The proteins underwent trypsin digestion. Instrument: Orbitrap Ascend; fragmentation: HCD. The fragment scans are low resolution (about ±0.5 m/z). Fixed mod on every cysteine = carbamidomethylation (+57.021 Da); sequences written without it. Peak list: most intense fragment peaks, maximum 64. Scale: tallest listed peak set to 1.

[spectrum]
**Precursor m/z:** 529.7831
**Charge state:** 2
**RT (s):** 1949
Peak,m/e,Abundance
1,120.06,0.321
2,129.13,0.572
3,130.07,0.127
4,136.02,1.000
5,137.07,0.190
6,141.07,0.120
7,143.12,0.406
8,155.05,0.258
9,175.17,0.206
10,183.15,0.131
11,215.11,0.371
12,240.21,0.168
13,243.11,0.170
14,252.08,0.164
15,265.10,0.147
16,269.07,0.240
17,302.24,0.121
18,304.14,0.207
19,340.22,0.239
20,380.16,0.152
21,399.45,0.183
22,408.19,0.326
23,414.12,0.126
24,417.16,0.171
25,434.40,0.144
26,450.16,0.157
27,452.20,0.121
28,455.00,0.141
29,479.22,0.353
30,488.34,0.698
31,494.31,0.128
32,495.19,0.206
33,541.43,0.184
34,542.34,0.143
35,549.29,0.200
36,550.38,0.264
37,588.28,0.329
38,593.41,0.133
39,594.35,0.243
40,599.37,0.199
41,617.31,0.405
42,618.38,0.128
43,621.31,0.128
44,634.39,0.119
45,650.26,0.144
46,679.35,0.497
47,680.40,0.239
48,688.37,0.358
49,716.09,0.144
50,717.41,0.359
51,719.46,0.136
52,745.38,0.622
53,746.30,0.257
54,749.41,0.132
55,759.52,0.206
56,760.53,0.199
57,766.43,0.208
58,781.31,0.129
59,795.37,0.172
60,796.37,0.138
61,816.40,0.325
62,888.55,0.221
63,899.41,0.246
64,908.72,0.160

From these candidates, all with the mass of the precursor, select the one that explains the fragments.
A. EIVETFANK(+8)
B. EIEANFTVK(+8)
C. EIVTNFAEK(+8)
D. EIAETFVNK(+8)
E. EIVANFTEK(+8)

A, EIVETFANK(+8).

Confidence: high, 99%
Marked peaks: y1+ +K(+8) (155.05), y2+ +N (269.07), y3+ +A (340.22), y5+ +TF (588.28), y6+ +E (717.41), y7+ +V (816.40), b2+ +EI (243.11), b6+ (719.46), y2-NH3+ (252.08), a2+ (215.11), imm(F) (120.06)